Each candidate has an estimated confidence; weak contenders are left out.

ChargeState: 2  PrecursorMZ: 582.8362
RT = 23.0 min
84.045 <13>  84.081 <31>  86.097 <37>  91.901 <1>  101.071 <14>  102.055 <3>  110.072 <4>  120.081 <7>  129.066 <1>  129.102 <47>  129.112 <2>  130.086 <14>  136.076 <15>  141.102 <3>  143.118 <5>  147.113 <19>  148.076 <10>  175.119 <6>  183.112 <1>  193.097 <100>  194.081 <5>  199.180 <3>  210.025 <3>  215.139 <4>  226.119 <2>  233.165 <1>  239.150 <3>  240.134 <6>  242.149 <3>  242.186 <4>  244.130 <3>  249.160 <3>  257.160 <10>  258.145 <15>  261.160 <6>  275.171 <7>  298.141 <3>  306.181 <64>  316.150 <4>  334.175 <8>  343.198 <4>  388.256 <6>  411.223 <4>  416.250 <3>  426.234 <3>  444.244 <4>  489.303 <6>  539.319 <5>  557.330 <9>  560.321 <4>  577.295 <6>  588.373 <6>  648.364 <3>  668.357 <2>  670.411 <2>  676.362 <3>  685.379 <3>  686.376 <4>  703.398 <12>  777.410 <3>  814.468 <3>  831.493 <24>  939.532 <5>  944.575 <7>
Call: (+57.02)-YLKDVTLQK, fairly confident, 90%
Modifications: carbamidomethylation on the N-terminus | Chemical formula: C53H89N13O16 | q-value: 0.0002 | Protein's organism: Homo sapiens | Neutral mass: 1163.658 Da | Order taken from the database: none
Fragment assignments:
* 84.045 = imm Q-NH3
* 84.081 = imm K-NH3
* 86.097 = imm L/I
* 101.071 = imm Q
* 129.102 = y1-H2O
* 130.086 = y1-NH3
* 136.076 = imm Y
* 147.113 = y1
* 193.097 = a1
* 215.139 = internal TL
* 242.149 = internal LQ
* 242.186 = internal LK
* 244.130 = internal KD
* 257.160 = y2-H2O
* 258.145 = y2-NH3
* 275.171 = y2
* 298.141 = internal DVT-H2O
* 306.181 = a2
* 316.150 = internal DVT
* 334.175 = b2
* 343.198 = y6-H2O^2
* 388.256 = y3
* 416.250 = y7^2
* 444.244 = internal KDVT
* 489.303 = y4
* 577.295 = b4
* 588.373 = y5
* 676.362 = b5
* 686.376 = y6-NH3
* 703.398 = y6
* 777.410 = b6
* 814.468 = y7-NH3
* 831.493 = y7
* 944.575 = y8

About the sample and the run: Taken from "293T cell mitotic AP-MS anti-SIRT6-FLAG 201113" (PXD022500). This sample is of Homo sapiens origin. The sample: strain: HEK293T; material: cells; treatment: paclitaxel (mitotic arrest); time: mitosis; medium: DMEM with 10% fetal bovine serum; extract: anti-FLAG immunoprecipitation, in-gel digest. Protein digestion was performed with trypsin. Instrument: Q Exactive HF (fragmentation by HCD).